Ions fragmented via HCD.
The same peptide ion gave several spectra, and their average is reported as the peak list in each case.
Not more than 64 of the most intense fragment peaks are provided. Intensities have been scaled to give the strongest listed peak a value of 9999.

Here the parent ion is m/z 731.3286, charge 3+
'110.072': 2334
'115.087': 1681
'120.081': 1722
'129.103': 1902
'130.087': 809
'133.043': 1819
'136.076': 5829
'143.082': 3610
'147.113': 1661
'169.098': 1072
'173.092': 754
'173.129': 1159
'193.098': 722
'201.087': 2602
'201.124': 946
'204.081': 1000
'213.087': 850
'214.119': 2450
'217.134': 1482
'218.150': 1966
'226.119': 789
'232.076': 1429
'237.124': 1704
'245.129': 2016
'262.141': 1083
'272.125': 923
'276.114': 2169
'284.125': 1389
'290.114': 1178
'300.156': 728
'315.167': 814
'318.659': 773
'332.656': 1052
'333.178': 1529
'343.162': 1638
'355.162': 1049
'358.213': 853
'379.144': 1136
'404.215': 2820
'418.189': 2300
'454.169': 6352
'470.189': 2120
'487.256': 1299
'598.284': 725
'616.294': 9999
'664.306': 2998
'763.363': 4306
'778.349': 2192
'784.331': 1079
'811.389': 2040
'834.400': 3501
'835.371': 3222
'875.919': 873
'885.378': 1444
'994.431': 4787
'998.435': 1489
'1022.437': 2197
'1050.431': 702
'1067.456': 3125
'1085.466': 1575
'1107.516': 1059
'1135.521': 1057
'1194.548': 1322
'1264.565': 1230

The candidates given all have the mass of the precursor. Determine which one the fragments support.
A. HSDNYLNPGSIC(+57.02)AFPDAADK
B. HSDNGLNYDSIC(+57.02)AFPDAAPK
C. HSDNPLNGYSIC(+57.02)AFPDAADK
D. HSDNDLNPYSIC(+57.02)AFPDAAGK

C

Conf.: 0.99
Explained peaks:
* 110.07 = imm(H)
* 115.09 = int. AA-CO
* 120.08 = imm(F)
* 129.10 = y1-H2O+
* 130.09 = y1-NH3+
* 133.04 = imm(C(cam))
* 136.08 = imm(Y)
* 143.08 = int. AA
* 147.11 = y1+
* 173.13 = int. SI-CO
* 201.12 = int. SI
* 204.08 = int. C(+57.02)A-CO
* 213.09 = int. PD
* 217.13 = int. FP-CO
* 232.08 = int. C(+57.02)A
* 245.13 = int. FP
* 262.14 = y2+
* 276.11 = b5++
* 284.13 = int. PDA
* 315.17 = y3-H2O+
* 332.66 = b6++
* 333.18 = y3+
* 355.16 = int. PDAA
* 379.14 = int. C(+57.02)AF
* 404.22 = y4+
* 418.19 = b8++
* 454.17 = b4+
* 470.19 = int. PDAAD
* 598.28 = y6-H2O+
* 616.29 = y6+
* 664.31 = b6+
* 763.36 = y7+
* 778.35 = b7+
* 834.40 = y8+
* 835.37 = b8+
* 994.43 = y9+
* 998.44 = b9+
* 1067.46 = b10-H2O+
* 1085.47 = b10+
* 1107.52 = y10+
* 1194.55 = y11+